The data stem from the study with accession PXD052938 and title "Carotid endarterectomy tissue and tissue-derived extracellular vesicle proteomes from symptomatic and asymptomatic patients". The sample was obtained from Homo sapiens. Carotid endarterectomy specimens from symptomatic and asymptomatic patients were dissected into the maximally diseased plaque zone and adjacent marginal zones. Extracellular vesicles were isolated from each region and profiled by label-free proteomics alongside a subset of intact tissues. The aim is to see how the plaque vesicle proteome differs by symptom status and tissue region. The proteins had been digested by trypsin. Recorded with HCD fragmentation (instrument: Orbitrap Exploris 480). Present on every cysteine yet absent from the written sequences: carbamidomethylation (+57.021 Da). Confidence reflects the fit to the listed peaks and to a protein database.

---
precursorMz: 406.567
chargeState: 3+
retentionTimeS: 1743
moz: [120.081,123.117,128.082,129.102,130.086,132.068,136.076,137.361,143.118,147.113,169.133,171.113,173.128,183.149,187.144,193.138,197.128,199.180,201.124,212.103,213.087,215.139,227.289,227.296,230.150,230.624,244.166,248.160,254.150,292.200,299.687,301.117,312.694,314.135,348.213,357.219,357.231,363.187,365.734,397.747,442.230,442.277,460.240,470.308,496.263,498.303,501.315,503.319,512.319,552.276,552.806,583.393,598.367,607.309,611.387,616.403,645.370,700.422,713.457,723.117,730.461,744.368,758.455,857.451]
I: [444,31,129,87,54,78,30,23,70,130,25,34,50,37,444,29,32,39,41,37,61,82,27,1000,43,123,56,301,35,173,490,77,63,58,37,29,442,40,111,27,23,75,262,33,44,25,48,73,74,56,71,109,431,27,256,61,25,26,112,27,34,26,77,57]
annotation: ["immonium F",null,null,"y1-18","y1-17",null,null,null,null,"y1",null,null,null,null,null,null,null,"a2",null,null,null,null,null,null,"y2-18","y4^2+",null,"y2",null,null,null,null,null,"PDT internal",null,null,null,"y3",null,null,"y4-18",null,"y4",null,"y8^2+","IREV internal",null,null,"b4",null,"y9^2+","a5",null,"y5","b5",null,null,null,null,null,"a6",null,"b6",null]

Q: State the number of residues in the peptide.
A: Length: 10 residues.

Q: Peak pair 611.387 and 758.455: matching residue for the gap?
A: Observed 147.068, residue mass 147.068, matched to phenylalanine (F).

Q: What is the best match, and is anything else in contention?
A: LIREVFPDTK
Certainty: 99%
Alternatives: none

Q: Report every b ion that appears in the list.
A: b4, b5 and b6.

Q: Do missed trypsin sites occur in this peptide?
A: The peptide has 1, after R3.